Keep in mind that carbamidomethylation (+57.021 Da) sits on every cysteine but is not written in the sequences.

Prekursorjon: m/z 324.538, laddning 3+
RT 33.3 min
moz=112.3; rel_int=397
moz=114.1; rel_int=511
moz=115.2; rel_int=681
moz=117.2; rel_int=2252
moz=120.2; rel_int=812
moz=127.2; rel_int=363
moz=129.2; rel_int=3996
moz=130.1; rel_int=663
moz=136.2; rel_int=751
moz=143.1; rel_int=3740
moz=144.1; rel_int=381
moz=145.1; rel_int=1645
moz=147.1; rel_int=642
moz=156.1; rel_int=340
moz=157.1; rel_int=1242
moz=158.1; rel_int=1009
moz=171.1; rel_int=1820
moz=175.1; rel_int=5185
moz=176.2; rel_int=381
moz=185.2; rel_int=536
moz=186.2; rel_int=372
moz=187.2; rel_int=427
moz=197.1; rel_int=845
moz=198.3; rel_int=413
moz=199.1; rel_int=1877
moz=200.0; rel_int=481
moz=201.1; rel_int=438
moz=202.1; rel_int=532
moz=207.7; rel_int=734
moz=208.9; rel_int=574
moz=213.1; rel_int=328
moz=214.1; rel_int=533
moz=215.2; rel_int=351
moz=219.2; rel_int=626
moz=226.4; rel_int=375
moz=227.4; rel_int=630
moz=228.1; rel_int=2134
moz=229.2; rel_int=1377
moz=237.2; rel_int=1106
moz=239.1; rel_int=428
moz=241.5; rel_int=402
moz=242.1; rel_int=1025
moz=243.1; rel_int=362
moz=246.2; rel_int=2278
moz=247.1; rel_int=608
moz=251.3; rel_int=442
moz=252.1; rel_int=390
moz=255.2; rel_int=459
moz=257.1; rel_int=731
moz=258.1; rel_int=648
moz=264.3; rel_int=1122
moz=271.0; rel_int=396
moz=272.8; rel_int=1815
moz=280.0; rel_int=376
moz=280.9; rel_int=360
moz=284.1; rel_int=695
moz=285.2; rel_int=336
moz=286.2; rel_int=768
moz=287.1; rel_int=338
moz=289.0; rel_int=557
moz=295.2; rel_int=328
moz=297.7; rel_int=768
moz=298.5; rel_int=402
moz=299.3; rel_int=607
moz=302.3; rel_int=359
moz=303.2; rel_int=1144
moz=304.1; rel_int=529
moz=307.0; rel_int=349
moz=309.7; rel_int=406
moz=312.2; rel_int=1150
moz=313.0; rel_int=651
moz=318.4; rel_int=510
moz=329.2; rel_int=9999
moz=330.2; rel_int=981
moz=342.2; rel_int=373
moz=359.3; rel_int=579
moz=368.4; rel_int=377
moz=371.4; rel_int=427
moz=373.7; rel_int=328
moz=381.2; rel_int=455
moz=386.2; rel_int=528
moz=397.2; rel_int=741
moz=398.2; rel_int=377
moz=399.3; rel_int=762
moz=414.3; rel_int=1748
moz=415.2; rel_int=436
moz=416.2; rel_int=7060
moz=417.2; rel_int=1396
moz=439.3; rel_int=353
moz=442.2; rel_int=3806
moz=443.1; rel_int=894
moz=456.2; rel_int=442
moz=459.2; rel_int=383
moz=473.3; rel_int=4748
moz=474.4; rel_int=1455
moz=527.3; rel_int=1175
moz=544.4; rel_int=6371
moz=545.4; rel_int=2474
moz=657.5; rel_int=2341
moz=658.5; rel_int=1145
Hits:
- SGGLLAGLKR 99%
Calculated mass: 970.5924 Da
Share of listed intensity explained: 46%
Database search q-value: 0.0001
Protein: Sulfate adenylyltransferase subunit 1 (cysN, A9W4X1)
Position in protein: 456-465
Species: Methylorubrum extorquens
Measured neutral mass: 970.592 Da
Stretches of unproven order: S1-G2
Explained peaks: b2 at 145.1, y1-H2O at 157.1, y1 at 175.1, b3 at 202.1, y4 2+ at 237.2, y5 2+ at 272.8, y2 at 303.2, y6 2+ at 329.2, y8 2+ at 414.3, y3 at 416.2, y3 M+1 at 417.2, y4 at 473.3, y4 M+1 at 474.4, y5-NH3 at 527.3, y5 at 544.4, y5 M+1 at 545.4, y6 at 657.5, y6 M+1 at 658.5

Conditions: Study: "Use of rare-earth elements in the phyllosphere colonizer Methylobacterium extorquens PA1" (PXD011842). Taxon: Methylorubrum extorquens PA1. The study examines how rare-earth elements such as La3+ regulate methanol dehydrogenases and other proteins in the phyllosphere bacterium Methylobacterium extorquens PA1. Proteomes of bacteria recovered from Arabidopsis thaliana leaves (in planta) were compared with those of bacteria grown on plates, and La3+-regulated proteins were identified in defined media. Sample conditions: strain: PA1; material: bacterial cells. The peptides result from digestion with trypsin. The fragmentation method was HCD, and the measurements were made on Orbitrap Fusion. MS2 resolution: low (0.5 m/z tolerance).